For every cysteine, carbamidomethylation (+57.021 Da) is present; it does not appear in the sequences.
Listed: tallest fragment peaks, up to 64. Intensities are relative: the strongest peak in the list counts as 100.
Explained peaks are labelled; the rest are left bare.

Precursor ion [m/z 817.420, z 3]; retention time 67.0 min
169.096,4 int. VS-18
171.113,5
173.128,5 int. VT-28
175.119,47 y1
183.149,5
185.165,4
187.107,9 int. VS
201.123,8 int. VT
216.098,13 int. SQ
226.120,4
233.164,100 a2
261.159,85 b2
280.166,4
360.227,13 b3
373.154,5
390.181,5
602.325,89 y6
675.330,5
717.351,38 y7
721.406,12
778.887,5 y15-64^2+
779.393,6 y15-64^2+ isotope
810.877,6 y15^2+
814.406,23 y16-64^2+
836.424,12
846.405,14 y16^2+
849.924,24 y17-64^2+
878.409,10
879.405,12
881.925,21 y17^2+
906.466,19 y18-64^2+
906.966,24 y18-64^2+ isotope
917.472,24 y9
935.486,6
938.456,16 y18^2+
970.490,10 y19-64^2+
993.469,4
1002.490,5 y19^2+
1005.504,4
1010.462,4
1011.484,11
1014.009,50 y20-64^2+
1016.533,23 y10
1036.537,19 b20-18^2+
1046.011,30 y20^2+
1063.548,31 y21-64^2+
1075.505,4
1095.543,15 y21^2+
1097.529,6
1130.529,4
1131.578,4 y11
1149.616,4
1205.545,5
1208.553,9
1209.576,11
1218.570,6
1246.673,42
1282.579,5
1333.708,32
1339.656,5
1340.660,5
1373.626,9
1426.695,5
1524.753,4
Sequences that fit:
* FLVSQLAAGRM[Oxidation]EDVTVDGALADR [very high]
Mods: oxidation on M11
Explained intensity: 74%
Backbone bonds with an ion: 13 of 22
Organism: Dreissena polymorpha
Measured neutral mass: 2449.238 Da
Order not fixed by the main ion series: F1-L2, G9-E12, T15-V16, G18-D22

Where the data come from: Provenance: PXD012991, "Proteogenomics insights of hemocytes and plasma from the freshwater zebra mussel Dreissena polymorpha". The sample derives from Dreissena polymorpha. Protease for the digest: trypsin. The instrument used was Q Exactive.